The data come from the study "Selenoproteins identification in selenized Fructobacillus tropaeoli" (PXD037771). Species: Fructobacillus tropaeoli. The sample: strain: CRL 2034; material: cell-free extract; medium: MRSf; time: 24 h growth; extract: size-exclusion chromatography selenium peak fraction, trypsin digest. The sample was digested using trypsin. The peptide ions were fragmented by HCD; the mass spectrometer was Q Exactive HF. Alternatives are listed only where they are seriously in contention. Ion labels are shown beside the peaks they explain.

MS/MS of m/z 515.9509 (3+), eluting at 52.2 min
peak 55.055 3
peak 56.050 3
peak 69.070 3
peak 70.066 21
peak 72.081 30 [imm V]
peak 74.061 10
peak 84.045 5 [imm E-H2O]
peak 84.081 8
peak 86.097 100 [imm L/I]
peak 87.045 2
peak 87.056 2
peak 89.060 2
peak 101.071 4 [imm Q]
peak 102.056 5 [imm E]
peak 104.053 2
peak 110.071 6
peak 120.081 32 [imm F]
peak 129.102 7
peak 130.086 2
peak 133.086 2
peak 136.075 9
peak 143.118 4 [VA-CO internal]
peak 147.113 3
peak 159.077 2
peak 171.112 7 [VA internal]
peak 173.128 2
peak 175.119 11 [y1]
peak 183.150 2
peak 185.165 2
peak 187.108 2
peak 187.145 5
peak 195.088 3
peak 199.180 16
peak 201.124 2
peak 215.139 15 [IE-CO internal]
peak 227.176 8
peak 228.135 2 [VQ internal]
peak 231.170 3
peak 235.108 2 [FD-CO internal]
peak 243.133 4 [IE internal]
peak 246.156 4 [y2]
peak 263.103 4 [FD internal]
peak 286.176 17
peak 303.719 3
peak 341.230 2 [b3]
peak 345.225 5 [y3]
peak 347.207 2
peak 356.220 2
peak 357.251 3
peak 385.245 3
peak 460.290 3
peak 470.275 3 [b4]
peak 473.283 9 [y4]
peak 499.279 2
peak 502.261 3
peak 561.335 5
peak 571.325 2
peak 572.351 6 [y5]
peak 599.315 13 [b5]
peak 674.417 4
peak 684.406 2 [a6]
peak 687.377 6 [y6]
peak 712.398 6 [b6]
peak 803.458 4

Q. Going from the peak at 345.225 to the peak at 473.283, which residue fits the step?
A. That is a gap of 128.058, so it matches glutamine (Q) (residue mass 128.059).

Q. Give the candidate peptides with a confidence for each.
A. RAIEEIFDVQVAR
Match confidence: 99%
Other candidates: none in contention